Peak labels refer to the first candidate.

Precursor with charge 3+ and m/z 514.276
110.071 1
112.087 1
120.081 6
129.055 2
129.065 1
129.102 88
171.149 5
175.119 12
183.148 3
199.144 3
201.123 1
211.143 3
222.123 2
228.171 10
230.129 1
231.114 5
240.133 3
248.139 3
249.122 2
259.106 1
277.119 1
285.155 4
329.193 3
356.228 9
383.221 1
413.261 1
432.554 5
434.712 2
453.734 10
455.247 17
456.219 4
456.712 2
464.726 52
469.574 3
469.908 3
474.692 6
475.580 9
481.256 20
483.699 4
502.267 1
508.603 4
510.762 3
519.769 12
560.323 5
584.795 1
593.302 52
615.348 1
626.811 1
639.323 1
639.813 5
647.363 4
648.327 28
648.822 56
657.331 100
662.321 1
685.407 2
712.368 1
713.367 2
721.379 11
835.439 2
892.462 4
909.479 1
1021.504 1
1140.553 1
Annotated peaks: 175.119 = y1, 383.221 = y6²⁺, 909.479 = y8, 455.247 = y8²⁺, 519.769 = y9²⁺, 593.302 = y10²⁺, 657.331 = y11²⁺, 721.379 = y12²⁺, 481.256 = y12³⁺, 228.171 = b2, 356.228 = b3, 413.261 = y3-NH3, 647.363 = y5-NH3, 835.439 = y7-NH3, 892.462 = y8-NH3, 1021.504 = y9-NH3, 510.762 = y9-H2O²⁺, 584.795 = y10-NH3²⁺, 648.327 = y11-H2O²⁺, 648.822 = y11-NH3²⁺, 712.368 = y12-H2O²⁺, 211.143 = b2-NH3, 508.603 = parent-NH3³⁺, 249.122 = int(FE-CO), 259.106 = int(FE-H2O), 277.119 = int(FE), 112.087 = imm. R-NH3, 120.081 = imm. F
Candidates, best first:
1. VKQFEGSTSFVRR, 99%
Formula: C68H109N21O20; Bond coverage: 7 of 12; Protein: Syntaxin-binding protein 6 (STXBP6, Q8NFX7); Precursor neutral mass: 1539.806 Da

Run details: This one is from Homo sapiens. The protease here was trypsin. The method of fragmentation was HCD.